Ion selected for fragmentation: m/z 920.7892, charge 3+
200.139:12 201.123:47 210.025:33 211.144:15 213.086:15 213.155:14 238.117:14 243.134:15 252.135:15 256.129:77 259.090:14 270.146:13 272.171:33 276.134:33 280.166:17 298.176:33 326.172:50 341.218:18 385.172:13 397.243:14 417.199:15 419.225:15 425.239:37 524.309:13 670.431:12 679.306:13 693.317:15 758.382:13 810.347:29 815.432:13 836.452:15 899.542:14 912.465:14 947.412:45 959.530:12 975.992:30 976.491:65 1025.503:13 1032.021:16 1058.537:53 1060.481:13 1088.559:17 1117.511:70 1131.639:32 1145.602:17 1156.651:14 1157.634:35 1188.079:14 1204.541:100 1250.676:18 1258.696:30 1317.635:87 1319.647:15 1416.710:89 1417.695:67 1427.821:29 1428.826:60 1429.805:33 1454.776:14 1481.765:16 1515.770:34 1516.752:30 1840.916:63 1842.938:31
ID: VSSLEEFQPDLVVLSGLHMMEGQSK
Match confidence: 99%
PTMs: none | Theoretical neutral mass: 2759.3510 Da | Precursor error: -1.9 ppm | Cleavages seen: 12 of 24 | Source protein: ADP-dependent glucokinase (ADPGK, Q9BRR6) | Protein's organism: Homo sapiens | Observed mass: 2759.346 Da | Stretches of unproven order: V1-E6, F7-Q8, P9-L11, M20-E21, G22-K25
Peak labels:
m/z 1204.541: y11
m/z 1416.710: y13
m/z 1317.635: y12
m/z 256.129: b3-18
m/z 1117.511: y10
m/z 976.491: y18-17^2
m/z 1840.916: y17
m/z 1058.537: y19^2
m/z 326.172: int PDL
m/z 201.123: int SL
m/z 947.412: y8
m/z 425.239: int PDLV
m/z 1515.770: y14
m/z 276.134: int FQ
m/z 975.992: y18-18^2
m/z 810.347: y7
m/z 419.225: y4
m/z 417.199: int SSLE
m/z 243.134: int LE
m/z 213.086: int PD
m/z 912.465: y17-17^2
m/z 259.090: int EE
m/z 758.382: y14^2
m/z 1060.481: y9
m/z 524.309: int PDLVV
m/z 679.306: y6

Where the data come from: Species sampled: Homo sapiens. Fragmentation used: HCD.